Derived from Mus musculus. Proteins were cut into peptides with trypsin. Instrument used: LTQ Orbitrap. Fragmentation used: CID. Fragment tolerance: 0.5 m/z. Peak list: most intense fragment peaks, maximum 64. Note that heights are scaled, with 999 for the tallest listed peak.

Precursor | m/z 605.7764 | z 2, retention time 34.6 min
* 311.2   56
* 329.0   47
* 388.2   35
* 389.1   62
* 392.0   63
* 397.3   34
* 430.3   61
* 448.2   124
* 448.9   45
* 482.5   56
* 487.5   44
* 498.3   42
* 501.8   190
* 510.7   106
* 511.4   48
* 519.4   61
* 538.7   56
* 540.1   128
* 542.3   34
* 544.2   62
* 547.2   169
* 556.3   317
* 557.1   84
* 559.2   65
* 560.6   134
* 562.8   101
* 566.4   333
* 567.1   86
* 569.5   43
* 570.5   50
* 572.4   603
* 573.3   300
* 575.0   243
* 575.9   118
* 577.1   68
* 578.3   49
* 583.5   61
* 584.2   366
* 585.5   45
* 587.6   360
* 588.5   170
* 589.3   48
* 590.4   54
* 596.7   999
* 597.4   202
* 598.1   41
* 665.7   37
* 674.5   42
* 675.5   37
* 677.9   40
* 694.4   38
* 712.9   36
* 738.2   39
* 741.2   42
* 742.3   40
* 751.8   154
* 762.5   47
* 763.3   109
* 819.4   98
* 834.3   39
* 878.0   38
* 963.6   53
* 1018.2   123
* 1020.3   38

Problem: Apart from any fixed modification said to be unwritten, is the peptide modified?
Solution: Yes. Modification list: carbamylation on the N-terminus.

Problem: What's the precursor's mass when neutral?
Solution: (m/z − 1.00728) × 2 = 1209.538 Da.

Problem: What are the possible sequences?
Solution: (+43.01)-FGGSGSQVDSAR
Posterior probability: 85%
Other contenders: something else (15%)

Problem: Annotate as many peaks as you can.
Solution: [(448.2, "y4"), (501.8, "y11-H2O^2"), (510.7, "y11^2"), (547.2, "y5"), (596.7, "precursor-H2O^2"), (762.5, "y7"), (763.3, "b8"), (819.4, "y8"), (963.6, "y10")]

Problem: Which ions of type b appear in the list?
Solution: b8.

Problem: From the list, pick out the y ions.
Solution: y4, y5, y7, y8, y10 and y11.

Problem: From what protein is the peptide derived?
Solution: 26S proteasome non-ATPase regulatory subunit 2 (Psmd2, Q8VDM4), residues 358 to 369.